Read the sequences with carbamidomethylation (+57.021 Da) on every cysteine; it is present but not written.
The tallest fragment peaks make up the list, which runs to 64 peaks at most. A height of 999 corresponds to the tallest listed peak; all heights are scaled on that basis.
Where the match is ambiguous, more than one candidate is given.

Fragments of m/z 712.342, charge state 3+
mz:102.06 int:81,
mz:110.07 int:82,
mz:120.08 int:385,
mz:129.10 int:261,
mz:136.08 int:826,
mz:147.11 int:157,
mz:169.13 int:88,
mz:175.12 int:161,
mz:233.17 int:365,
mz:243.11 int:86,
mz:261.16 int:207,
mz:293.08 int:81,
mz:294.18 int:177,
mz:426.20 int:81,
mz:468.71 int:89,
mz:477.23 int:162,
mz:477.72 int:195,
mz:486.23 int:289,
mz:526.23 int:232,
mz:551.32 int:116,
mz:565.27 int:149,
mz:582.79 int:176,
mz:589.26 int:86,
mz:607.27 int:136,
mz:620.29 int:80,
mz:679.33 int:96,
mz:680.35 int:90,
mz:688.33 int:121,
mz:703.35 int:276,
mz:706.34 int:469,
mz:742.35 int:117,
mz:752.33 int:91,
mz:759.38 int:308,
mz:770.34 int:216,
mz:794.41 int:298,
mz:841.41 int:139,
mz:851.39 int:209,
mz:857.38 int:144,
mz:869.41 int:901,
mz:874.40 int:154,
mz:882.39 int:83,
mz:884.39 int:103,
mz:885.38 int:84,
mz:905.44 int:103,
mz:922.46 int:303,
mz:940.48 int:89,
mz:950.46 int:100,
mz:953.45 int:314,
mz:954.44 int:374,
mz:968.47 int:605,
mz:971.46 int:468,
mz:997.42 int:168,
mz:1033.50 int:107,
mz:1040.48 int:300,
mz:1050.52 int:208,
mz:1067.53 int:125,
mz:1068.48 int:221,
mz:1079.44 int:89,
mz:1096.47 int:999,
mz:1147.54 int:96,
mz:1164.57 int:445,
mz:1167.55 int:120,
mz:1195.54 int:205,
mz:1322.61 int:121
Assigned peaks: 102.06 immonium E; 136.08 immonium Y; 169.13 a2+; 175.12 y1+; 426.20 int YYV; 477.23 y8-H2O++; 477.72 y8-NH3++; 486.23 y8++; 526.23 y9-NH3++; 607.27 int PSGTTY; 688.33 b7-H2O+; 706.34 b7+; 742.35 y6-NH3+; 759.38 y6+; 841.41 a8+; 851.39 b8-H2O+; 857.38 y7-NH3+; 869.41 b8+; 874.40 y7+; 940.48 a9+; 950.46 b9-H2O+; 953.45 y8-H2O+; 954.44 y8-NH3+; 968.47 b9+; 971.46 y8+; 1068.48 y9+; 1147.54 b11-NH3+; 1164.57 b11+; 1167.55 y10+
Best hit: VPSGTTYYVVN(-nh3)PDNNENLR
Confidence: 35%

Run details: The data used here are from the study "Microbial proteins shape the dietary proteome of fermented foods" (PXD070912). The sample: material: tempeh; extract: SDS lysate, S-Trap tryptic peptides. The peptides come from proteins digested with trypsin. Spectra from Orbitrap Exploris 480, fragmentation method HCD.